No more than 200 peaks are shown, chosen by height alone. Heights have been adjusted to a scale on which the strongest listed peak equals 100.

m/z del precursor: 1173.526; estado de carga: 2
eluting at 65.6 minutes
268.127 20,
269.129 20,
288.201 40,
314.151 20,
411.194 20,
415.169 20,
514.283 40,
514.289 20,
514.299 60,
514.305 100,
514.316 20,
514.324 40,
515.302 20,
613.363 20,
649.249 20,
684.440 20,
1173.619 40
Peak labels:
mz,ion
514.299,y4+
288.201,y2+
613.363,y5+
Hits:
#1 ILNGQDPGPDS[+79.9663]EDDEAVPEIR (confidence 60%)
Observed mass: 2345.037 Da

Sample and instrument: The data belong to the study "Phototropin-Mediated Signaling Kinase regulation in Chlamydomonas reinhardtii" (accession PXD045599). Sampled organism(s): Chlamydomonas reinhardtii. The proteins underwent trypsin digestion. Acquired on TripleTOF 5600.